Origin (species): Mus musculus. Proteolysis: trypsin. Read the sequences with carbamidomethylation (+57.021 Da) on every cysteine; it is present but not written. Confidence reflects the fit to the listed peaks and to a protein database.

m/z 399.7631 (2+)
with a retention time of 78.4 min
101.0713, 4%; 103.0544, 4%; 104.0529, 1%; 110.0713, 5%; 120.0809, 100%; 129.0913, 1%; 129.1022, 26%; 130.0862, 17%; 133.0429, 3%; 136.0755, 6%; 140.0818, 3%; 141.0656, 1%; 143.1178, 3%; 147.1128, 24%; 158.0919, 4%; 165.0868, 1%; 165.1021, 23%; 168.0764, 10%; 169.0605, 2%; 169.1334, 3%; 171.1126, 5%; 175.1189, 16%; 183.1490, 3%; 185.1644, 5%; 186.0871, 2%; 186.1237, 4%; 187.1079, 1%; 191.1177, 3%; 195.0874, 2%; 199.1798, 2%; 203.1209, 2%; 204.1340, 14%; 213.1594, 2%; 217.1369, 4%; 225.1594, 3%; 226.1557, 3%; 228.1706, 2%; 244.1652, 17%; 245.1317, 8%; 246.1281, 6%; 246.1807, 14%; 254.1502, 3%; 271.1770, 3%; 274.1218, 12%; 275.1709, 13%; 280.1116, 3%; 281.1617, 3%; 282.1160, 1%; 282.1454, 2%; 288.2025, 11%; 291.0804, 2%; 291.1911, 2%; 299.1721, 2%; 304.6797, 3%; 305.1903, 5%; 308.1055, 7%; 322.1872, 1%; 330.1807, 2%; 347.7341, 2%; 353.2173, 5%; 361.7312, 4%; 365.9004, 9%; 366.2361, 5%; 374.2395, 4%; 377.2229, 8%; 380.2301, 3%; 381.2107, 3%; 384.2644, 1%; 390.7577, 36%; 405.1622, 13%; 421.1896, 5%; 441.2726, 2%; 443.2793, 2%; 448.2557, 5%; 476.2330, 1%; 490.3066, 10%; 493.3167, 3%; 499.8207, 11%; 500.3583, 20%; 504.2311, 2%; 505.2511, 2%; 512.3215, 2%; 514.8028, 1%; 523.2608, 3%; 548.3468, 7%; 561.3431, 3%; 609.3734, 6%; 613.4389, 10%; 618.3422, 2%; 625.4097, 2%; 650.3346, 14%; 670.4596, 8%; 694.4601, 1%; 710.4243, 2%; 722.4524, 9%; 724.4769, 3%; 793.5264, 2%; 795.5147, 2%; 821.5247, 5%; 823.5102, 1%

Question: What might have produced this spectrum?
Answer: QGLVLLR (confidence 0.98)

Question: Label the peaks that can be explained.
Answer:
- 101.0713: a1
- 158.0919: a2
- 168.0764: b2-H2O
- 169.0605: b2-NH3
- 175.1189: y1
- 186.0871: b2
- 271.1770: a3
- 281.1617: b3-H2O
- 282.1454: b3-NH3
- 288.2025: y2
- 299.1721: b3
- 380.2301: b4-H2O
- 381.2107: b4-NH3
- 384.2644: y3-NH3
- 390.7577: precursor-H2O(2+)
- 493.3167: b5-H2O
- 500.3583: y4
- 613.4389: y5
- 670.4596: y6

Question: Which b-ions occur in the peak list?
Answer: b2 and b3.